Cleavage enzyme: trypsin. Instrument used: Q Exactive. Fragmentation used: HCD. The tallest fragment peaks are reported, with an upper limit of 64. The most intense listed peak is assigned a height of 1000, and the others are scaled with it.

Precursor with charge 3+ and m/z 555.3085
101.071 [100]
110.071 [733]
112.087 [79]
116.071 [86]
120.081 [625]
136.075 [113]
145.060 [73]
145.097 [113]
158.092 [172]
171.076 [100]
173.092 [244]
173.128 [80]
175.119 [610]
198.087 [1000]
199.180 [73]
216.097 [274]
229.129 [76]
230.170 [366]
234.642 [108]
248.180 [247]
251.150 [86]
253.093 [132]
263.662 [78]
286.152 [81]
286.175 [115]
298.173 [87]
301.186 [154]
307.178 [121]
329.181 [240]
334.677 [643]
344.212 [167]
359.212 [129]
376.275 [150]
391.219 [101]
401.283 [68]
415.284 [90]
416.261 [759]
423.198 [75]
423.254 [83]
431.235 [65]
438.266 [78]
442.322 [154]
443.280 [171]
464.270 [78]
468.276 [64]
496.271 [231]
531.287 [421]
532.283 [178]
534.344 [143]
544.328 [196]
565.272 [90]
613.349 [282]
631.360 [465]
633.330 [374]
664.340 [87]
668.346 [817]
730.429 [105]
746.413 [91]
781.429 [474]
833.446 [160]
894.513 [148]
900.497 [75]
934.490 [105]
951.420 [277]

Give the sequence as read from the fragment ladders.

The 3+ precursor ion, m/z 555.3085, has neutral mass 1662.904 Da.

The y series is read from the C-terminus and starts from water plus a proton (19.018):
y1 175.119: +156.101 = R
y3 431.235: +256.116 = a gap consistent with Q + Q
y4 532.283: +101.048 = T
y5 633.330: +101.047 = T
y6 746.413: +113.083 = L/I
y7 833.446: +87.033 = S
y8 934.490: +101.044 = T
From the last y ion to the intact peptide (MH+): 729.42 = a stretch that the mass alone does not identify

Start at 1.007 (a proton) and follow the b series from the N-terminus:
b1 344.212: +343.205 = N with the terminal +229.16
b2 443.280: +99.068 = V
b3 544.328: +101.048 = T
b4 631.360: +87.032 = S
b5 730.429: +99.069 = V

So far the sequence reads (+229.16)-NVTSVTSLTT(256.116 Da)R, with masses in place of the unread parts. Leu and Ile weigh the same, so both are written L.

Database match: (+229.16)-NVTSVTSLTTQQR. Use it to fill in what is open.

QQ accounts for the 256.116 gap (calc. 256.117).
Total: 1662.910 Da calculated, 1662.904 Da from the precursor.

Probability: 99%
Labelled peaks: 175.119 = y1 +R, 431.235 = y3 +QQ, 532.283 = y4 +T, 633.330 = y5 +T, 746.413 = y6 +L, 833.446 = y7 +S, 934.490 = y8 +T, 344.212 = b1 +(+229.16)-N, 443.280 = b2 +V, 544.328 = b3 +T, 631.360 = b4 +S, 730.429 = b5 +V, 158.092 = y1-NH3, 286.152 = y2-NH3, 613.349 = b4-H2O, 900.497 = b7-H2O, 415.284 = a2, 101.071 = imm(Q), 112.087 = imm(R-NH3), 230.170 = cleaved tag